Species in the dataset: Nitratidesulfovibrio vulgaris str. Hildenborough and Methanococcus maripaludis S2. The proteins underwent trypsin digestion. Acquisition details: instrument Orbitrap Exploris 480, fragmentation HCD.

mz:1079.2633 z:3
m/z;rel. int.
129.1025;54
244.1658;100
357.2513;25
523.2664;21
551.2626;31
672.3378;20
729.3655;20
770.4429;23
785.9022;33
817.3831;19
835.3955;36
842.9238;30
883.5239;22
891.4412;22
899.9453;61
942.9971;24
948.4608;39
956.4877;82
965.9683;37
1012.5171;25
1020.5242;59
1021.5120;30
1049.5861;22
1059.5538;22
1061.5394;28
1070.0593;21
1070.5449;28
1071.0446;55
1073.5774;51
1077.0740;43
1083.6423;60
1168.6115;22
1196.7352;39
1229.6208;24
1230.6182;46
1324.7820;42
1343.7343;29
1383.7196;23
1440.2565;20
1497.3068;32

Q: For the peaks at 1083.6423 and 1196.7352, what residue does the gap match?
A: The gap amounts to 113.0929; the matching residue is leucine or isoleucine (L/I) at residue mass 113.0841.

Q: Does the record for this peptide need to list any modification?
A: No, there is none to report.

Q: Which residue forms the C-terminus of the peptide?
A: K, that is, lysine.

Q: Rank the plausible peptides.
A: DLNAHGLDKIHENINNIQISILNGEILPK, probability 0.99

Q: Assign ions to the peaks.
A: 129.10 -> y1-H2O+; 244.17 -> y2+; 357.25 -> y3+; 523.27 -> a5+; 551.26 -> b5+; 672.34 -> b12++; 729.37 -> b13++; 770.44 -> y7+; 785.90 -> b14++; 842.92 -> b15++; 883.52 -> y8+; 891.44 -> b16-NH3++; 899.95 -> b16++; 956.49 -> b17++; 1020.52 -> b18++; 1059.55 -> b10-H2O+; 1073.58 -> p-NH3+++; 1077.07 -> b19++; 1083.64 -> y10+; 1168.61 -> b21-NH3++; 1196.74 -> y11+; 1324.78 -> y12+; 1383.72 -> b25++; 1440.26 -> b26++

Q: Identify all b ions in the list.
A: b5, b12, b13, b14, b15, b16, b17, b18, b19, b25 and b26.

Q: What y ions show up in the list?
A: y2, y3, y7, y8, y10, y11 and y12.

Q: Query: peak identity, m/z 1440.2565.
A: At m/z 1440.2565: b26++, corresponding to the first 26 residues (DLNAHGLDKIHENINNIQISILNGEI), charge 2+.

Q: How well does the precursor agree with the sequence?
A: The calculated m/z equals 1079.2526; accordingly, the error equals +9.9 ppm.